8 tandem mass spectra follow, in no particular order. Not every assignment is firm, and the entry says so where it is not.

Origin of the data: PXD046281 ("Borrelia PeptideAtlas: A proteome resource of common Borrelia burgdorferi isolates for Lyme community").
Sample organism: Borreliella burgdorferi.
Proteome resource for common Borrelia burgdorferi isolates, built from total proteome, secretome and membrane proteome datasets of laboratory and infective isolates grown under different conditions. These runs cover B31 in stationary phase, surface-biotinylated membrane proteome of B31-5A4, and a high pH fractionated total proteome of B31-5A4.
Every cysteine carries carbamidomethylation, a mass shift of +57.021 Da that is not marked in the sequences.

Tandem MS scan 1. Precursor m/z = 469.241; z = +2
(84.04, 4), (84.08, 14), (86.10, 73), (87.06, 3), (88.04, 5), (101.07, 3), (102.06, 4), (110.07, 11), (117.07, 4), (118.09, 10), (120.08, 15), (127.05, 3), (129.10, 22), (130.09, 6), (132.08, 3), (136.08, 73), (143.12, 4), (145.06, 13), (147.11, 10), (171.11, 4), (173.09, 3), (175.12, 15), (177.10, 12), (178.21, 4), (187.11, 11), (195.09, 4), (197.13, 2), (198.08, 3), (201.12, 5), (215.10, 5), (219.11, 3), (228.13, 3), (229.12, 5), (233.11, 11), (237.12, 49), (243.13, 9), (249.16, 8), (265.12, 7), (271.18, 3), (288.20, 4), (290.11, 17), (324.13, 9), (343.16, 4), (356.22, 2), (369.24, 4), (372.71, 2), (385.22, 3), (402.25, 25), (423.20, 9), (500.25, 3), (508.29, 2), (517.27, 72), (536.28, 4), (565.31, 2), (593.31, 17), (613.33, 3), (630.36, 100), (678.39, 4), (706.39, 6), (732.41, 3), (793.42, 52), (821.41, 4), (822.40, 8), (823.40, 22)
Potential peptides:
  [Acetyl]-TYIDNLR at M+1 - good
Formula: C41H65N11O14
Matched intensity: 54%
Residues whose order the peaks leave open: none
Annotated peaks:
(84.04, 4) = ?, (84.08, 14) = ?, (86.10, 73) = imm. L/I, (87.06, 3) = imm. N, (88.04, 5) = imm. D, (101.07, 3) = ?, (102.06, 4) = ?, (110.07, 11) = ?, (117.07, 4) = ?, (118.09, 10) = ?, (120.08, 15) = ?, (127.05, 3) = ?, (129.10, 22) = ?, (130.09, 6) = ?, (132.08, 3) = ?, (136.08, 73) = imm. Y, (143.12, 4) = ?, (145.06, 13) = ?, (147.11, 10) = ?, (171.11, 4) = ?, (173.09, 3) = ?, (175.12, 15) = y1, (177.10, 12) = ?, (178.21, 4) = ?, (187.11, 11) = ?, (195.09, 4) = ?, (197.13, 2) = ?, (198.08, 3) = ?, (201.12, 5) = internal-ID-28, (215.10, 5) = ?, (219.11, 3) = ?, (228.13, 3) = internal-NL, (229.12, 5) = internal-ID, (233.11, 11) = ?, (237.12, 49) = ?, (243.13, 9) = ?, (249.16, 8) = ?, (265.12, 7) = ?, (271.18, 3) = y2-17, (288.20, 4) = y2, (290.11, 17) = ?, (324.13, 9) = ?, (343.16, 4) = internal-IDN, (356.22, 2) = ?, (369.24, 4) = ?, (372.71, 2) = ?, (385.22, 3) = y3-17, (402.25, 25) = y3, (423.20, 9) = ?, (500.25, 3) = y4-17, (508.29, 2) = ?, (517.27, 72) = y4, (536.28, 4) = ?, (565.31, 2) = ?, (593.31, 17) = ?, (613.33, 3) = y5-17, (630.36, 100) = y5, (678.39, 4) = ?, (706.39, 6) = ?, (732.41, 3) = ?, (793.42, 52) = y6, (821.41, 4) = ?, (822.40, 8) = ?, (823.40, 22) = ?

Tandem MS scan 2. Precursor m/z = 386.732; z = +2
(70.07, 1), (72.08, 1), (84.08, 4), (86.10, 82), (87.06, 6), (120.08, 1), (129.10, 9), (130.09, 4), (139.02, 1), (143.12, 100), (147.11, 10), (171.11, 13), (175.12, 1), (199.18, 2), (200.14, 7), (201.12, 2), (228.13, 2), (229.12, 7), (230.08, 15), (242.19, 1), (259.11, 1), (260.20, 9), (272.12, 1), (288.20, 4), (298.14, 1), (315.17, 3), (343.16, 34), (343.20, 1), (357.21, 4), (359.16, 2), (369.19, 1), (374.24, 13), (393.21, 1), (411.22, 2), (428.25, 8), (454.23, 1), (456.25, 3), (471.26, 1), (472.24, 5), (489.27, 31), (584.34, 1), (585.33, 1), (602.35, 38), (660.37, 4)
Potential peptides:
  GIIN[Deamidated]NLK - firm
Formula: C34H61N9O11
Matched intensity: 90%
Residues whose order the peaks leave open: G1-I2
Annotated peaks:
(70.07, 1) = ?, (72.08, 1) = ?, (84.08, 4) = imm. K-17, (86.10, 82) = imm. L/I, (87.06, 6) = imm. N, (120.08, 1) = ?, (129.10, 9) = y1-18, (130.09, 4) = y1-17, (139.02, 1) = ?, (143.12, 100) = a2, (147.11, 10) = y1, (171.11, 13) = b2, (175.12, 1) = ?, (199.18, 2) = ?, (200.14, 7) = internal-NL-28, (201.12, 2) = internal-IN[Deamidated]-28, (228.13, 2) = internal-NL, (229.12, 7) = internal-IN[Deamidated], (230.08, 15) = internal-N[Deamidated]N, (242.19, 1) = y2-18, (259.11, 1) = ?, (260.20, 9) = y2, (272.12, 1) = ?, (288.20, 4) = ?, (298.14, 1) = ?, (315.17, 3) = ?, (343.16, 34) = internal-IN[Deamidated]N, (343.20, 1) = ?, (357.21, 4) = y3-17, (359.16, 2) = ?, (369.19, 1) = ?, (374.24, 13) = y3, (393.21, 1) = ?, (411.22, 2) = ?, (428.25, 8) = ?, (454.23, 1) = ?, (456.25, 3) = internal-IIN[Deamidated]N, (471.26, 1) = y4-18, (472.24, 5) = y4-17, (489.27, 31) = y4, (584.34, 1) = ?, (585.33, 1) = y5-17, (602.35, 38) = y5, (660.37, 4) = ?

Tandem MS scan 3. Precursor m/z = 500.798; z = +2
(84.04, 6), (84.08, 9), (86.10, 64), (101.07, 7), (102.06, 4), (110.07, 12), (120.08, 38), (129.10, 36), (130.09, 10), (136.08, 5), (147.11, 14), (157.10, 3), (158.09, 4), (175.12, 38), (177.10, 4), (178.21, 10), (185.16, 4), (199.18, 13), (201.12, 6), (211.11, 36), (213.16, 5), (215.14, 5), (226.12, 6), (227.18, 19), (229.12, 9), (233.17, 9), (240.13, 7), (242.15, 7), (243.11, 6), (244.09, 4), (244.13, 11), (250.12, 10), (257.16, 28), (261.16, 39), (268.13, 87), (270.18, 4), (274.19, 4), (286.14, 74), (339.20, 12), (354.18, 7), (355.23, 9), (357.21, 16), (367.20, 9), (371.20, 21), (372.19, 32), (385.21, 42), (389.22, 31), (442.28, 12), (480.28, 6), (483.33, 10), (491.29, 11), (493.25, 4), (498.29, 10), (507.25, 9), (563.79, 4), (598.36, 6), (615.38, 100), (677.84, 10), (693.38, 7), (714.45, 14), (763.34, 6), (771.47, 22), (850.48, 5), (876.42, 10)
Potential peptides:
  KEQILN[Deamidated]VR - good
Formula: C43H77N13O14
Matched intensity: 34%
Residues whose order the peaks leave open: K1-Q3
Annotated peaks:
(84.04, 6) = imm. E-18, (84.08, 9) = imm. K-17, (86.10, 64) = imm. L/I, (101.07, 7) = imm. Q, (102.06, 4) = imm. E, (110.07, 12) = ?, (120.08, 38) = ?, (129.10, 36) = ?, (130.09, 10) = ?, (136.08, 5) = ?, (147.11, 14) = ?, (157.10, 3) = ?, (158.09, 4) = y1-17, (175.12, 38) = y1, (177.10, 4) = ?, (178.21, 10) = ?, (185.16, 4) = ?, (199.18, 13) = ?, (201.12, 6) = ?, (211.11, 36) = ?, (213.16, 5) = ?, (215.14, 5) = ?, (226.12, 6) = ?, (227.18, 19) = ?, (229.12, 9) = ?, (233.17, 9) = ?, (240.13, 7) = b2-18, (242.15, 7) = ?, (243.11, 6) = ?, (244.09, 4) = ?, (244.13, 11) = ?, (250.12, 10) = ?, (257.16, 28) = y2-17, (261.16, 39) = ?, (268.13, 87) = ?, (270.18, 4) = ?, (274.19, 4) = y2, (286.14, 74) = ?, (339.20, 12) = ?, (354.18, 7) = ?, (355.23, 9) = internal-QIL, (357.21, 16) = ?, (367.20, 9) = ?, (371.20, 21) = y3-18, (372.19, 32) = y3-17, (385.21, 42) = ?, (389.22, 31) = y3, (442.28, 12) = ?, (480.28, 6) = ?, (483.33, 10) = ?, (491.29, 11) = ?, (493.25, 4) = ?, (498.29, 10) = ?, (507.25, 9) = ?, (563.79, 4) = ?, (598.36, 6) = y5-17, (615.38, 100) = y5, (677.84, 10) = ?, (693.38, 7) = ?, (714.45, 14) = ?, (763.34, 6) = ?, (771.47, 22) = ?, (850.48, 5) = ?, (876.42, 10) = ?

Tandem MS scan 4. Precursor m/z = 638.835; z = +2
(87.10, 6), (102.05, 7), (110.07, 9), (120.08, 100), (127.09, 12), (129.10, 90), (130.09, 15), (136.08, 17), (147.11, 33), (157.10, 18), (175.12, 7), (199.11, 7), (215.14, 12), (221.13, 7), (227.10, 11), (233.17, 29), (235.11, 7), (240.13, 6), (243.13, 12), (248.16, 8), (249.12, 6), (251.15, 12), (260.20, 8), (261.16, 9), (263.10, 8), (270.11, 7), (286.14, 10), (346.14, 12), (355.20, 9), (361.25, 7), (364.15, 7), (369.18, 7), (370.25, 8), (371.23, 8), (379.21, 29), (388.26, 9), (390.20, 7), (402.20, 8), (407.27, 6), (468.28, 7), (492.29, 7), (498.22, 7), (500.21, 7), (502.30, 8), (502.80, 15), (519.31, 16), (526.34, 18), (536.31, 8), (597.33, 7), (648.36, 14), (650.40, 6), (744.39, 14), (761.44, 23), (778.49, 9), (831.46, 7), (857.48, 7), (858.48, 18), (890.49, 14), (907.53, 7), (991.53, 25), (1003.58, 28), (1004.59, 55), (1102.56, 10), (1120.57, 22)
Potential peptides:
  [Acetyl]-IETELEGTLTK at M+1 - good
Formula: C55H94N12O22
Matched intensity: 30%
Residues whose order the peaks leave open: G7-T8
Annotated peaks:
(87.10, 6) = ?, (102.05, 7) = imm. E, (110.07, 9) = ?, (120.08, 100) = ?, (127.09, 12) = ?, (129.10, 90) = y1-18, (130.09, 15) = y1-17, (136.08, 17) = ?, (147.11, 33) = y1, (157.10, 18) = ?, (175.12, 7) = ?, (199.11, 7) = ?, (215.14, 12) = ?, (221.13, 7) = ?, (227.10, 11) = ?, (233.17, 29) = ?, (235.11, 7) = ?, (240.13, 6) = ?, (243.13, 12) = ?, (248.16, 8) = y2, (249.12, 6) = ?, (251.15, 12) = ?, (260.20, 8) = ?, (261.16, 9) = ?, (263.10, 8) = ?, (270.11, 7) = ?, (286.14, 10) = ?, (346.14, 12) = ?, (355.20, 9) = ?, (361.25, 7) = y3, (364.15, 7) = ?, (369.18, 7) = ?, (370.25, 8) = ?, (371.23, 8) = ?, (379.21, 29) = ?, (388.26, 9) = ?, (390.20, 7) = ?, (402.20, 8) = ?, (407.27, 6) = ?, (468.28, 7) = ?, (492.29, 7) = ?, (498.22, 7) = ?, (500.21, 7) = ?, (502.30, 8) = ?, (502.80, 15) = ?, (519.31, 16) = y5, (526.34, 18) = ?, (536.31, 8) = ?, (597.33, 7) = ?, (648.36, 14) = y6, (650.40, 6) = ?, (744.39, 14) = ?, (761.44, 23) = y7, (778.49, 9) = ?, (831.46, 7) = ?, (857.48, 7) = ?, (858.48, 18) = ?, (890.49, 14) = y8, (907.53, 7) = ?, (991.53, 25) = y9, (1003.58, 28) = ?, (1004.59, 55) = ?, (1102.56, 10) = y10-18, (1120.57, 22) = y10

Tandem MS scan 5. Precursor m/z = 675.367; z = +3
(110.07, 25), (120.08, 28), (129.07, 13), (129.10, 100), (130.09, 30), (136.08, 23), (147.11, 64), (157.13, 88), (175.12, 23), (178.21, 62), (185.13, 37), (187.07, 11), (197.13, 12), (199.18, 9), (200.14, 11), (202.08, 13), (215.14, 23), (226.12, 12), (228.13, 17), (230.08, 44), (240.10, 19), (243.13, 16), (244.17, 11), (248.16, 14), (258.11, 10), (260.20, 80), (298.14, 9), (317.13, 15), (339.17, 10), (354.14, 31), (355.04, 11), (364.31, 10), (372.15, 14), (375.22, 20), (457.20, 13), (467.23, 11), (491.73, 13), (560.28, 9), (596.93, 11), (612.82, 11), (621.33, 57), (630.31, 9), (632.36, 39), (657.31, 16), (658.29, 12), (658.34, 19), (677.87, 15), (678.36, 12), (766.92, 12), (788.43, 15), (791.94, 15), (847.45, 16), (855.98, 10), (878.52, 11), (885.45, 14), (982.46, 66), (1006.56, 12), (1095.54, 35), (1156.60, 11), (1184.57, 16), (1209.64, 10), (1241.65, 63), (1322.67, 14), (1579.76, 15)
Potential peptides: no reliable match

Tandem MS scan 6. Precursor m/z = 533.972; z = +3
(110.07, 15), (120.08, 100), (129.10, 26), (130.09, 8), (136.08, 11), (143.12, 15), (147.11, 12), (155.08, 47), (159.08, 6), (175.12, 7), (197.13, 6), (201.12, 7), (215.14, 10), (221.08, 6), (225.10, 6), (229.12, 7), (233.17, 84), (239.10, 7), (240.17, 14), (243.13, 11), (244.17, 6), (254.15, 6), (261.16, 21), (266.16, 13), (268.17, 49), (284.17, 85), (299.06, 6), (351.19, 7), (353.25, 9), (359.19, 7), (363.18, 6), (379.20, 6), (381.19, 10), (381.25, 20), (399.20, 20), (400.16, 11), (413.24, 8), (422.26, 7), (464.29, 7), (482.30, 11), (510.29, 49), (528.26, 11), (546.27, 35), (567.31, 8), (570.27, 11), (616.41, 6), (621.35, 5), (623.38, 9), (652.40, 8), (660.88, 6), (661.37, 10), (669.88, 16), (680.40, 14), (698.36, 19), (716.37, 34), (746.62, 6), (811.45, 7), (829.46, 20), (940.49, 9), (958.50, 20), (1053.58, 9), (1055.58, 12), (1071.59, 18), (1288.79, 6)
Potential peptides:
  LFPGILEIGIFN[Deamidated]HK at M+1 - firm
Formula: C78H119N17O19
Matched intensity: 75%
Residues whose order the peaks leave open: L1-F2, G4-I5, G9-I10
Annotated peaks:
(110.07, 15) = imm. H, (120.08, 100) = imm. F, (129.10, 26) = y1-18, (130.09, 8) = y1-17, (136.08, 11) = ?, (143.12, 15) = ?, (147.11, 12) = y1, (155.08, 47) = internal-PG, (159.08, 6) = ?, (175.12, 7) = ?, (197.13, 6) = ?, (201.12, 7) = ?, (215.14, 10) = internal-LE-28, (221.08, 6) = ?, (225.10, 6) = ?, (229.12, 7) = ?, (233.17, 84) = a2, (239.10, 7) = ?, (240.17, 14) = ?, (243.13, 11) = internal-LE, (244.17, 6) = ?, (254.15, 6) = ?, (261.16, 21) = b2, (266.16, 13) = y2-18, (268.17, 49) = internal-PGI, (284.17, 85) = y2, (299.06, 6) = ?, (351.19, 7) = ?, (353.25, 9) = ?, (359.19, 7) = ?, (363.18, 6) = ?, (379.20, 6) = ?, (381.19, 10) = y3-18, (381.25, 20) = internal-PGIL, (399.20, 20) = y3, (400.16, 11) = internal-FN[Deamidated]H, (413.24, 8) = internal-GILE, (422.26, 7) = ?, (464.29, 7) = ?, (482.30, 11) = ?, (510.29, 49) = internal-PGILE, (528.26, 11) = y4-18, (546.27, 35) = y4, (567.31, 8) = ?, (570.27, 11) = ?, (616.41, 6) = ?, (621.35, 5) = y11^2, (623.38, 9) = internal-PGILEI, (652.40, 8) = ?, (660.88, 6) = y12-18^2, (661.37, 10) = y12-18^2 isotope, (669.88, 16) = y12^2, (680.40, 14) = ?, (698.36, 19) = ?, (716.37, 34) = y6, (746.62, 6) = ?, (811.45, 7) = ?, (829.46, 20) = y7, (940.49, 9) = y8-18, (958.50, 20) = y8, (1053.58, 9) = y9-18, (1055.58, 12) = ?, (1071.59, 18) = y9, (1288.79, 6) = ?

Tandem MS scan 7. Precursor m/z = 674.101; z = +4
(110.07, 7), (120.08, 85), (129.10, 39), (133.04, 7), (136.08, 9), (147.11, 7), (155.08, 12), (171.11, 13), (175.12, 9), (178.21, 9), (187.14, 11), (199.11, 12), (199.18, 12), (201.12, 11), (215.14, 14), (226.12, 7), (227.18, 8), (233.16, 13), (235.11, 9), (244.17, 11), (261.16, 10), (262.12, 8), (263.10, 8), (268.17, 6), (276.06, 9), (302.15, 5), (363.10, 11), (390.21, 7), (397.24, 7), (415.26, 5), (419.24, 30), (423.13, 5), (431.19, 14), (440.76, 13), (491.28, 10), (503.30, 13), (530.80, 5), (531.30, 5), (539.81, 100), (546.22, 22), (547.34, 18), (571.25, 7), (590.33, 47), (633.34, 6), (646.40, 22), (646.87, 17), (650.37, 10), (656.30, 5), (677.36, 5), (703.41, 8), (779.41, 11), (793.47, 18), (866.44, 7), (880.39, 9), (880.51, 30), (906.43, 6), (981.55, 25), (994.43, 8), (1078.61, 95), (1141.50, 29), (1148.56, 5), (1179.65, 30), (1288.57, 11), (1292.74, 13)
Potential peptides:
  FNKLFESCDFIITPTSFVKPFR - firm
Formula: C128H189N29O33S
Matched intensity: 81%
Residues whose order the peaks leave open: F1-N2, C8-D9, P20-F21
Annotated peaks:
(110.07, 7) = ?, (120.08, 85) = imm. F, (129.10, 39) = ?, (133.04, 7) = imm. C(cam), (136.08, 9) = ?, (147.11, 7) = ?, (155.08, 12) = ?, (171.11, 13) = internal-TP-28, (175.12, 9) = y1, (178.21, 9) = ?, (187.14, 11) = internal-IT-28, (199.11, 12) = internal-TP, (199.18, 12) = internal-II-28, (201.12, 11) = ?, (215.14, 14) = internal-IT, (226.12, 7) = ?, (227.18, 8) = internal-II, (233.16, 13) = internal-LF-28, (235.11, 9) = internal-SF, (244.17, 11) = ?, (261.16, 10) = internal-LF, (262.12, 8) = b2, (263.10, 8) = internal-DF, (268.17, 6) = ?, (276.06, 9) = internal-CD, (302.15, 5) = ?, (363.10, 11) = internal-SCD, (390.21, 7) = b3, (397.24, 7) = y6^2, (415.26, 5) = ?, (419.24, 30) = y3, (423.13, 5) = internal-CDF, (431.19, 14) = ?, (440.76, 13) = y7^2, (491.28, 10) = y8^2, (503.30, 13) = b4, (530.80, 5) = y9-18^2, (531.30, 5) = y9-18^2 isotope, (539.81, 100) = y9^2, (546.22, 22) = ?, (547.34, 18) = y4, (571.25, 7) = b9^2, (590.33, 47) = y10^2, (633.34, 6) = b5-17, (646.40, 22) = y5, (646.87, 17) = y11^2, (650.37, 10) = b5, (656.30, 5) = ?, (677.36, 5) = ?, (703.41, 8) = y12^2, (779.41, 11) = b6, (793.47, 18) = y6, (866.44, 7) = b7, (880.39, 9) = ?, (880.51, 30) = y7, (906.43, 6) = ?, (981.55, 25) = y8, (994.43, 8) = ?, (1078.61, 95) = y9, (1141.50, 29) = b9, (1148.56, 5) = ?, (1179.65, 30) = y10, (1288.57, 11) = b10, (1292.74, 13) = y11

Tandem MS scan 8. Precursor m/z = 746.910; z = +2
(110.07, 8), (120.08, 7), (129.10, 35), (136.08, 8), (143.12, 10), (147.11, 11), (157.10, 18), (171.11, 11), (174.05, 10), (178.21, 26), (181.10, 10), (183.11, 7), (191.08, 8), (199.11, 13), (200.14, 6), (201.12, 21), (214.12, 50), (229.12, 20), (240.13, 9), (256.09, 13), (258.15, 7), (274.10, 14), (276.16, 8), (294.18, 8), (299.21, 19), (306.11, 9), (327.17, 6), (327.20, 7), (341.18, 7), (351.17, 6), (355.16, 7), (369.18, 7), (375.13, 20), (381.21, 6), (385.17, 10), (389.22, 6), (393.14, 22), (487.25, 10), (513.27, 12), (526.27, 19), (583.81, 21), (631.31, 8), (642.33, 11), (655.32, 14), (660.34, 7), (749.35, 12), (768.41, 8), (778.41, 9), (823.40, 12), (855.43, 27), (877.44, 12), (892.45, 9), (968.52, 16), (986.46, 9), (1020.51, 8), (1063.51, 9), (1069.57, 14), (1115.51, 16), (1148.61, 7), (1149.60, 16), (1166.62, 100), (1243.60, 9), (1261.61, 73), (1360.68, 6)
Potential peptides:
  [Acetyl]-IGIPTISIEHNQK at M+1 - firm
Formula: C66H110N18O21
Matched intensity: 33%
Residues whose order the peaks leave open: I1-I3, N11-Q12
Annotated peaks:
(110.07, 8) = imm. H, (120.08, 7) = ?, (129.10, 35) = y1-18, (136.08, 8) = ?, (143.12, 10) = ?, (147.11, 11) = y1, (157.10, 18) = ?, (171.11, 11) = ?, (174.05, 10) = ?, (178.21, 26) = ?, (181.10, 10) = ?, (183.11, 7) = ?, (191.08, 8) = ?, (199.11, 13) = ?, (200.14, 6) = ?, (201.12, 21) = ?, (214.12, 50) = ?, (229.12, 20) = ?, (240.13, 9) = ?, (256.09, 13) = ?, (258.15, 7) = y2-17, (274.10, 14) = ?, (276.16, 8) = ?, (294.18, 8) = ?, (299.21, 19) = ?, (306.11, 9) = ?, (327.17, 6) = ?, (327.20, 7) = ?, (341.18, 7) = ?, (351.17, 6) = ?, (355.16, 7) = ?, (369.18, 7) = ?, (375.13, 20) = ?, (381.21, 6) = ?, (385.17, 10) = ?, (389.22, 6) = y3, (393.14, 22) = ?, (487.25, 10) = ?, (513.27, 12) = ?, (526.27, 19) = y4, (583.81, 21) = y10^2, (631.31, 8) = ?, (642.33, 11) = ?, (655.32, 14) = y5, (660.34, 7) = ?, (749.35, 12) = ?, (768.41, 8) = y6, (778.41, 9) = ?, (823.40, 12) = ?, (855.43, 27) = y7, (877.44, 12) = ?, (892.45, 9) = ?, (968.52, 16) = y8, (986.46, 9) = ?, (1020.51, 8) = ?, (1063.51, 9) = ?, (1069.57, 14) = y9, (1115.51, 16) = ?, (1148.61, 7) = y10-18, (1149.60, 16) = y10-17, (1166.62, 100) = y10, (1243.60, 9) = ?, (1261.61, 73) = ?, (1360.68, 6) = ?